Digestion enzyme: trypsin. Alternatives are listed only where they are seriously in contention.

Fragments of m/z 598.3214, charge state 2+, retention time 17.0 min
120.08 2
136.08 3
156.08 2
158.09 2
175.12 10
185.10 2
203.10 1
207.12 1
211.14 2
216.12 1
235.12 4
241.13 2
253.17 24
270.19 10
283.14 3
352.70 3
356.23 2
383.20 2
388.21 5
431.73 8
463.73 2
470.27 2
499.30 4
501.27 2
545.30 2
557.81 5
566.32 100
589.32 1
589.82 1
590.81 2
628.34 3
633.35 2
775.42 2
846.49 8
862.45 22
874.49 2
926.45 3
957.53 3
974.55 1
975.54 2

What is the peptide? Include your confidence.
LRPHEAAVM(+15.99)R
Match confidence: 99%

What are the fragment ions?
175.12,y1
926.45,y8
463.73,y8++
270.19,b2
633.35,b5
352.70,b6++
775.42,b7
388.21,b7++
874.49,b8
158.09,y1-NH3
499.30,y5-CH4SO
628.34,y6-CH4SO
862.45,y8-CH4SO
431.73,y8-CH4SO++
253.17,b2-NH3
957.53,b9-CH4SO
846.49,a8
566.32,prec-CH4SO++
589.32,prec-H2O++
589.82,prec-H2O++ M+1

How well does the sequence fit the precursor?
That is an error of -0.8 ppm, since the calculated m/z is 598.3219.

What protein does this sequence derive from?
poly(ADP-ribose) glycohydrolase (PTSG_01037, F2TY78, Salpingoeca rosetta), residues 358 to 367.

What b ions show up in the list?
b2, b5, b6, b7 and b8.